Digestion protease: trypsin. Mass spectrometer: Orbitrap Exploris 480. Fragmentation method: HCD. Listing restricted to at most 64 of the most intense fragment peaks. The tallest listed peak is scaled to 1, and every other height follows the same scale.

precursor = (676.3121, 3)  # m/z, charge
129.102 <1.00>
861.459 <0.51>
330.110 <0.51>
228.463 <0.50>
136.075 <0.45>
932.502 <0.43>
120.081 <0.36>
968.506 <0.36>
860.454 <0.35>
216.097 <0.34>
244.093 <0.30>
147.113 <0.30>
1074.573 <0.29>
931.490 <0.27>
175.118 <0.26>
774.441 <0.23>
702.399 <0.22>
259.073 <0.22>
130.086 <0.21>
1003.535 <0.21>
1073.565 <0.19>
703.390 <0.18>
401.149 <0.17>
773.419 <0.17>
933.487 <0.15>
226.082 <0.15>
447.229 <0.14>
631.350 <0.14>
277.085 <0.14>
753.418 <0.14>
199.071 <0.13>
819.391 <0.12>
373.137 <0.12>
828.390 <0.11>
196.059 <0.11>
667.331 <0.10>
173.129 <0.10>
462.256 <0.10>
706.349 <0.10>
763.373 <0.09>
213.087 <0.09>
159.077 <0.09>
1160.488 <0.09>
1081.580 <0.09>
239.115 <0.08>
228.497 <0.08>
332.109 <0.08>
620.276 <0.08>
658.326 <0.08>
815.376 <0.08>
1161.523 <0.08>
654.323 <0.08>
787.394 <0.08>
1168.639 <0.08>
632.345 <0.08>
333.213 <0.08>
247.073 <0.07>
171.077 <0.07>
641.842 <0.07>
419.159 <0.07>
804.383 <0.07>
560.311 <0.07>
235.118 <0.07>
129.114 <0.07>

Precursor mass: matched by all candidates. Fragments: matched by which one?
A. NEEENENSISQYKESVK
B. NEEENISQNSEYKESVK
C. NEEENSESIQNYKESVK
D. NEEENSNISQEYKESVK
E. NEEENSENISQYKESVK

Answer: A

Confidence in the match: 0.99
Fragment ions:
ion	m/z
y1-H2O	129.102
Imm-Y	136.075
y8	968.506
a2	216.097
b2	244.093
y1	147.113
y1-NH3	130.086
b2-H2O	226.082
y6	753.418
y14-NH3++	819.391
b3	373.137
y4	462.256
y12++	706.349
y13++	763.373
y9	1081.580
y10	1168.639
y3	333.213
y11++	641.842